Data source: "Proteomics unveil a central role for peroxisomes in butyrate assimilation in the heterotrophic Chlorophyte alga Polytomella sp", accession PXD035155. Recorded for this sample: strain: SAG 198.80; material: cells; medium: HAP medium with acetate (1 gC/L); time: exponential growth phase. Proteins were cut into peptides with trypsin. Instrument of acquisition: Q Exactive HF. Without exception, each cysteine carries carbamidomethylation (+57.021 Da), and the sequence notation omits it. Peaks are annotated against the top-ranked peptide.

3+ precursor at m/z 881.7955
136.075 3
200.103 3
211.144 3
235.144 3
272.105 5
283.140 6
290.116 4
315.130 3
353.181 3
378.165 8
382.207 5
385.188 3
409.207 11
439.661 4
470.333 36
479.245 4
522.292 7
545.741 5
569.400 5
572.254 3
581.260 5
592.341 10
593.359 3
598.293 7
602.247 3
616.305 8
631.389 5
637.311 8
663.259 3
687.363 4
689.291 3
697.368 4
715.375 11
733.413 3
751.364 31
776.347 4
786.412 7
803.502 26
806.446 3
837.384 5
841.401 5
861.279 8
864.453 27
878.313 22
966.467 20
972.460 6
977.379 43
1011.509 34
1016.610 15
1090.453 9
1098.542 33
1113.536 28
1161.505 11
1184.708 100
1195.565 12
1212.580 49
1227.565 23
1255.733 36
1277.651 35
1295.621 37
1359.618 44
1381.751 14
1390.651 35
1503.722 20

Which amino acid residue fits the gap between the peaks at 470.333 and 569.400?
Here the gap is 99.067, a match for valine (V) with its residue mass of 99.068.

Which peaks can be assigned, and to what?
- 283.140: internal PAN
- 315.130: b3
- 382.207: internal PANV
- 470.333: y4
- 569.400: y5
- 602.247: b6
- 616.305: internal PANVSF
- 733.413: y14-NH3 2+
- 803.502: y7
- 861.279: b8-NH3
- 878.313: b8
- 977.379: b9
- 1016.610: y9
- 1090.453: b10
- 1161.505: b11
- 1184.708: y11
- 1255.733: y12

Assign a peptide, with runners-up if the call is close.
NAETGEEM[Oxidation]VIAQVAPANVSFVPLLK
Estimated probability: 99%

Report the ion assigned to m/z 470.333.
The m/z 470.333 peak is y4, meaning the last 4 residues (PLLK), charge 1+.

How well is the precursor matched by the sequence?
Expected m/z 881.7948; deviation +0.8 ppm.

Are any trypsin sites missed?
No missed sites.

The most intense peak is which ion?
The peak at m/z 1184.708 is y11: the last 11 residues (PANVSFVPLLK), charge 1+.